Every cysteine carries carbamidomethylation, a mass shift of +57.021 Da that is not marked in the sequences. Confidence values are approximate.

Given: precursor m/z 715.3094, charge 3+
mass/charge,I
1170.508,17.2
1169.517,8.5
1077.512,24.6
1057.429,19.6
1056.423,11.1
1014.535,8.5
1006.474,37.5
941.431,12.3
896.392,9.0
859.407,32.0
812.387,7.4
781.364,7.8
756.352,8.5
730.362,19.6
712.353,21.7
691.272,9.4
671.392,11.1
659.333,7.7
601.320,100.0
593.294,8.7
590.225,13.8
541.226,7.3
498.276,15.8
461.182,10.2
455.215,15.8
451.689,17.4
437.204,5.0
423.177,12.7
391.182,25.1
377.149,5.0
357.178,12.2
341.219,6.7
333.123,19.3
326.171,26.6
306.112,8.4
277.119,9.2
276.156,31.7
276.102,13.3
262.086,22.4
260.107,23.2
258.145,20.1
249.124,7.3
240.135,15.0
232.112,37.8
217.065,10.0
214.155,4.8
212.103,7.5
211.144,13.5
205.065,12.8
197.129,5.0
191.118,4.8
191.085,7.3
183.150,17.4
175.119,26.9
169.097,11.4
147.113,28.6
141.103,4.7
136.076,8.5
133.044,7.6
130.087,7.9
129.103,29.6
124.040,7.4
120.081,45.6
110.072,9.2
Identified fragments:
| m/z | ion |
|---|---|
| 147.113 | y1+ +K |
| 276.156 | y2+ +E |
| 391.182 | y3+ +D |
| 601.320 | y5+ +PI |
| 730.362 | y6+ +E |
| 859.407 | y7+ +E |
| 1006.474 | y8+ +F |
| 1077.512 | y9+ +A |
| 262.086 | b2+ +M(ox)N |
| 333.123 | b3+ +A |
| 461.182 | b4+ +Q |
| 590.225 | b5+ +E |
| 691.272 | b6+ +T |
| 129.103 | y1-H2O+ |
| 130.087 | y1-NH3+ |
| 258.145 | y2-H2O+ |
| 712.353 | y6-H2O+ |
| 183.150 | internal-PI-CO |
| 205.065 | internal-GM(ox) |
| 211.144 | internal-PI |
| 249.124 | internal-FE-CO |
| 276.102 | internal-GM(ox)A |
| 277.119 | internal-FE |
| 306.112 | internal-TGM(ox) |
| 326.171 | internal-PID |
| 377.149 | internal-ATGM(ox) |
| 455.215 | internal-EPID |
| 120.081 | imm(F) |
Candidates:
1. M(ox)NAQETATGM(ox)AFEEPIDEK, probability 99%
Modifications: oxidation on M1 and oxidation on M10 | Elemental formula: C88H138N22O36S2 | Calculated mass: 2142.9086 Da | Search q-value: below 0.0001 | From protein: 17S U2 SnRNP complex component HTATSF1 (HTATSF1, O43719) | Order taken from the database: M1-N2, A7-M10, P15-I16

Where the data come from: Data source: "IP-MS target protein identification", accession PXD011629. The sample: material: SDS-PAGE gel band of immunoprecipitate; treatment: immunoprecipitation with monoclonal antibody; extract: antibody pull-down, in-gel digest. Digested with trypsin. MS2 fragmentation method: HCD.